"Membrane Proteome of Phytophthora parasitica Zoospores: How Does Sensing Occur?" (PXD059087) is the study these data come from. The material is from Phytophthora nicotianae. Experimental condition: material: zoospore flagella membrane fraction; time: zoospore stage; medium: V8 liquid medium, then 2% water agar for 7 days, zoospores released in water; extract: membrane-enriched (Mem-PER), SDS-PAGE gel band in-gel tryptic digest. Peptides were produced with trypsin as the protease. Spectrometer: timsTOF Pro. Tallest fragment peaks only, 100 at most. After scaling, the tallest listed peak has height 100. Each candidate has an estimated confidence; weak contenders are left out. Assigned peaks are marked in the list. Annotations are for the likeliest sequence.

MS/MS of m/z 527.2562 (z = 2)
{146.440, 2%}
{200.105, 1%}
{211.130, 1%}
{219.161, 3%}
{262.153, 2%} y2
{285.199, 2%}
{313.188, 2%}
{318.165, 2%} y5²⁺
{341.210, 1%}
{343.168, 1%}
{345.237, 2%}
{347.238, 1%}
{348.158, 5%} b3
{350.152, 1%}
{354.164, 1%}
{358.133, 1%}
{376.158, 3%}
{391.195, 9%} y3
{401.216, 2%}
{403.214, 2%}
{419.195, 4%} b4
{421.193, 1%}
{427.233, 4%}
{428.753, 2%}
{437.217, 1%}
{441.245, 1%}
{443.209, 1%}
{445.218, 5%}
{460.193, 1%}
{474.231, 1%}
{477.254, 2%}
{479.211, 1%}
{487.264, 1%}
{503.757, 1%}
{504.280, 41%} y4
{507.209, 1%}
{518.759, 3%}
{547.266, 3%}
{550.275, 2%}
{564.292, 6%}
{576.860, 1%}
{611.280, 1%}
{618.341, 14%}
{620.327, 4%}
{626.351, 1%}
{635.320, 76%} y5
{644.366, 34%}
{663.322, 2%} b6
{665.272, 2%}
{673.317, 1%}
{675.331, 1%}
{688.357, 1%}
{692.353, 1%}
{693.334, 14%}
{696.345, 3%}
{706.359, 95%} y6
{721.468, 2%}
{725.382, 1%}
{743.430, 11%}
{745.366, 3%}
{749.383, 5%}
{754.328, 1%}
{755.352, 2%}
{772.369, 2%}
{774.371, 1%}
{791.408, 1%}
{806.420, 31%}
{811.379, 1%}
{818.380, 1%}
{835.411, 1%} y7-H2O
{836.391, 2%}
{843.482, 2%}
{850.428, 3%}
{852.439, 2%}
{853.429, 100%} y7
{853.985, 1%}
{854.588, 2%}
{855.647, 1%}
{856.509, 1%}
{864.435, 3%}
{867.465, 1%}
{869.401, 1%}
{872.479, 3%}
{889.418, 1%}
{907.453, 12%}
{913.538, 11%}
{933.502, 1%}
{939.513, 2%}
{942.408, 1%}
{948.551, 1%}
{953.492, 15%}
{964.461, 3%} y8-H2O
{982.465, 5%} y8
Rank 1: AEFAMLESR - 0.99
Mods: none
Peptide ends: one end was not made by the enzyme
Order not fixed by the main ion series: S8-R9